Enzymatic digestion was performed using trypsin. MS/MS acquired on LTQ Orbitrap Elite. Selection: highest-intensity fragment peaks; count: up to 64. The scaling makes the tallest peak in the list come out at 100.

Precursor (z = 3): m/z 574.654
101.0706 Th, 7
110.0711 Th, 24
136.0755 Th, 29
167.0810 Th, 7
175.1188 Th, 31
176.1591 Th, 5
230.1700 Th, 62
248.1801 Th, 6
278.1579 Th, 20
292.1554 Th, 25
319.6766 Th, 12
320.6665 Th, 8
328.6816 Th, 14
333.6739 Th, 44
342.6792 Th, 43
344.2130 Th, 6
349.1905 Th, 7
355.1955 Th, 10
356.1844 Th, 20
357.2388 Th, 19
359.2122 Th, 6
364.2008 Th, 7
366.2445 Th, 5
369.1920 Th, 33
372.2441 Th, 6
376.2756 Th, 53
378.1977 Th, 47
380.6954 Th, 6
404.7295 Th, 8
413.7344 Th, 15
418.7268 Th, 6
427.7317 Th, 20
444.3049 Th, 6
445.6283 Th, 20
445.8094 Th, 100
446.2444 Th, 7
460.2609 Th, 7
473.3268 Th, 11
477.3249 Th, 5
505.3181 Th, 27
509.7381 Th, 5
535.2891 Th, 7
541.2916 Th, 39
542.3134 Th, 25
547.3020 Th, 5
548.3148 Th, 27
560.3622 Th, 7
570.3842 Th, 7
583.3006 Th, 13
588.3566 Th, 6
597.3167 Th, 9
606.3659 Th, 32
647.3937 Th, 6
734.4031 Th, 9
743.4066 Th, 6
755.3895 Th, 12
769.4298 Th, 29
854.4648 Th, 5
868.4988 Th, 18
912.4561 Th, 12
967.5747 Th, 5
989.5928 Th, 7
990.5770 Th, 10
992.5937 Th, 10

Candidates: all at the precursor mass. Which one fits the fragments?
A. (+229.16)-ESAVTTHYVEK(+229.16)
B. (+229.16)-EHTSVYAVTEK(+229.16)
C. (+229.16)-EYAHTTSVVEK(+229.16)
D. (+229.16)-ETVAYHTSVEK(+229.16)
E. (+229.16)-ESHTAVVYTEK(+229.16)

Candidate E: (+229.16)-ESHTAVVYTEK(+229.16). Counting the matched b and y ions gives 4 for A, 6 for B, 4 for C, 4 for D and 15 for E.

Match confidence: very strong, 99%
Peak identities:
230.1700	intact tag
376.2756	y1
378.1977	b5(2+)
333.6739	b4-18(2+)
342.6792	b4(2+)
369.1920	b5-18(2+)
606.3659	y3
769.4298	y4
136.0755	Imm-Y
505.3181	y2
292.1554	b3(2+)
110.0711	Imm-H
427.7317	b6(2+)
868.4988	y5
583.3006	b3
755.3895	b5
446.2444	b2
588.3566	y3-18
359.2122	b1
418.7268	b6-18(2+)
854.4648	b6
967.5747	y6